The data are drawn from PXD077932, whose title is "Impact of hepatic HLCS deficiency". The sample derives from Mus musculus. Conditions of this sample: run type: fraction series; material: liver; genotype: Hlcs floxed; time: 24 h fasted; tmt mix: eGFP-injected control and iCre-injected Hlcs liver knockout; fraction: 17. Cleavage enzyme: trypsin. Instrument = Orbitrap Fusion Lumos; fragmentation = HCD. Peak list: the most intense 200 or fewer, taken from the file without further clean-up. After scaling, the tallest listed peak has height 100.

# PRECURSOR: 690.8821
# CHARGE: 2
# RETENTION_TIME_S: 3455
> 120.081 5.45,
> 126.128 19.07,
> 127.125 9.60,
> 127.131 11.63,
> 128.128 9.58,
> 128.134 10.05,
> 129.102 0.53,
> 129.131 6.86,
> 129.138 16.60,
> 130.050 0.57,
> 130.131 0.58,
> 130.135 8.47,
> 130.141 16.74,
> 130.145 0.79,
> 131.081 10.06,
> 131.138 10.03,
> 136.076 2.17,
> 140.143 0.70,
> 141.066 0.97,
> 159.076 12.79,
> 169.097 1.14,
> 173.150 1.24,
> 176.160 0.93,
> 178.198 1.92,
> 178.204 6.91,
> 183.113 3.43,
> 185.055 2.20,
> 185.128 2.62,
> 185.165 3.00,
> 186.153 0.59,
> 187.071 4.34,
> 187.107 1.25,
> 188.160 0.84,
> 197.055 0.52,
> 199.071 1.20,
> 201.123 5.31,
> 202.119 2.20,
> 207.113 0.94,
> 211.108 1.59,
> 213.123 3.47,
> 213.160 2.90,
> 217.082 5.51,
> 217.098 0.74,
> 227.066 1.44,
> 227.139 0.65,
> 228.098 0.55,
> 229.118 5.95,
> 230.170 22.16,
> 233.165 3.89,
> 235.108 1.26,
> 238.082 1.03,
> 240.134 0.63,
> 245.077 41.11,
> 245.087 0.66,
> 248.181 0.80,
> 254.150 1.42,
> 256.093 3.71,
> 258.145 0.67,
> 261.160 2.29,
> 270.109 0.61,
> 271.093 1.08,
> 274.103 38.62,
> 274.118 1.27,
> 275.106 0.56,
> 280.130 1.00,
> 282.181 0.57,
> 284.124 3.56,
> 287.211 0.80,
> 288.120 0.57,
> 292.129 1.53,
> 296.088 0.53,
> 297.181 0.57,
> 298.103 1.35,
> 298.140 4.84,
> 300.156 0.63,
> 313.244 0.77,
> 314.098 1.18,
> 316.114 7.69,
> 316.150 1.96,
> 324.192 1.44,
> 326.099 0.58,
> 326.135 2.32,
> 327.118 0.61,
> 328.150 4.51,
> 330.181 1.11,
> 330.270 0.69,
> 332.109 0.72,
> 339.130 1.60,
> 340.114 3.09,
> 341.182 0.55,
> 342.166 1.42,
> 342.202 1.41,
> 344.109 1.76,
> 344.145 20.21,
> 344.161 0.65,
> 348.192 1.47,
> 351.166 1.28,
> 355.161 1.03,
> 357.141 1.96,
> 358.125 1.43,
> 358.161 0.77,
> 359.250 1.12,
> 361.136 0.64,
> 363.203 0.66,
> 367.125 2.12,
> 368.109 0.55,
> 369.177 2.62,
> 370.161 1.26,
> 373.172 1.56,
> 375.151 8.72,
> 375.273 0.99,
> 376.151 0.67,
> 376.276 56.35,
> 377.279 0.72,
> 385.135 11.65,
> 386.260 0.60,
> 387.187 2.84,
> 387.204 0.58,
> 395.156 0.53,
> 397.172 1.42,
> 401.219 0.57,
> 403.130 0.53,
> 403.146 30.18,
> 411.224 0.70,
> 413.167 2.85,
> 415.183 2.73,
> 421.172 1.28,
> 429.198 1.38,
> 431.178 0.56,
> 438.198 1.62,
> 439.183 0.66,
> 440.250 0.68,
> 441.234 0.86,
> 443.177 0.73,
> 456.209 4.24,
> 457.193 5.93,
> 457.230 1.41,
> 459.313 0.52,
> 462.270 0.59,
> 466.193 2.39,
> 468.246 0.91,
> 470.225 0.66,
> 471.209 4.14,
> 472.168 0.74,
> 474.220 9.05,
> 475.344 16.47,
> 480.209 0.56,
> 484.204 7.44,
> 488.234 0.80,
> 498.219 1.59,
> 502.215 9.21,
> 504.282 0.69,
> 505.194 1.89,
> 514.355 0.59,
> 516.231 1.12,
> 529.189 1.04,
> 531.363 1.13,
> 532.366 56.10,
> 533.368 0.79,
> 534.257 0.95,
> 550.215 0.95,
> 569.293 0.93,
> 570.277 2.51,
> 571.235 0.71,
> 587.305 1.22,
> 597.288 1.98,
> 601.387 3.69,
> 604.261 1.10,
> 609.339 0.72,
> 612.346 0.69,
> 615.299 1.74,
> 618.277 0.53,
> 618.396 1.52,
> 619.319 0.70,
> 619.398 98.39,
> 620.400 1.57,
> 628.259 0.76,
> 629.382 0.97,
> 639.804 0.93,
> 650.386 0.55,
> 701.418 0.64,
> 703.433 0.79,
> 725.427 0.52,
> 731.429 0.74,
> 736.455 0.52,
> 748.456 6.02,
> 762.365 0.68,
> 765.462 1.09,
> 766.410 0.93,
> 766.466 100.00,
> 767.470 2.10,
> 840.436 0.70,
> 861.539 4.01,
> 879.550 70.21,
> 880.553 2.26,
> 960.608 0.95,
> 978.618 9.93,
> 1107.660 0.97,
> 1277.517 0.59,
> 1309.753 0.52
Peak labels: 376.276 y1; 475.344 y2; 532.366 y3; 619.398 y4; 766.466 y5; 879.550 y6; 978.618 y7; 1107.660 y8; 159.076 b2; 274.103 b3; 403.146 b4; 502.215 b5; 615.299 b6; 762.365 b7; 359.250 y1-NH3; 514.355 y3-H2O; 601.387 y4-H2O; 748.456 y5-H2O; 861.539 y6-H2O; 960.608 y7-H2O; 141.066 b2-H2O; 256.093 b3-H2O; 385.135 b4-H2O; 484.204 b5-H2O; 597.288 b6-H2O; 375.151 a4; 474.220 a5; 587.305 a6; 185.165 int VL-CO; 187.071 int AD; 201.123 int EV-CO; 207.113 int FS-CO; 211.108 int EV-H2O; 213.160 int VL; 217.082 int DE-CO; 217.098 int FS-H2O; 227.066 int DE-H2O; 229.118 int EV; 233.165 int LF-CO; 235.108 int FS; 245.077 int DE; 261.160 int LF; 274.118 int FSG-H2O; 292.129 int FSG; 298.103 int ADE-H2O; 316.114 int ADE; 324.192 int EVL-H2O; 326.135 int DEV-H2O; 330.181 int LFS-H2O; 342.202 int EVL; 344.145 int DEV; 348.192 int LFS; 415.183 int ADEV; 457.230 int DEVL; 120.081 immonium F; 230.170 whole tag; 126.128 reporter ion; 127.125 reporter ion; 127.131 reporter ion; 128.128 reporter ion; 128.134 reporter ion; 129.131 reporter ion; 129.138 reporter ion; 130.131 reporter ion; 130.135 reporter ion; 130.141 reporter ion; 130.145 reporter ion; 131.138 reporter ion; 275.106 b3 isotope; 376.151 a4 isotope; 377.279 y1 isotope; 533.368 y3 isotope; 620.400 y4 isotope; 767.470 y5 isotope; 880.553 y6 isotope
Proposed sequence: SADEVLFSGVK[+229.1629] (near certain)
Calculated monoisotopic mass: 1379.7499 Da
Precursor error: -0.2 ppm
Bond coverage: 9 of 10
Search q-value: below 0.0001
Taxon: Mus musculus
Observed mass: 1379.750 Da
Order taken from the database: S1-A2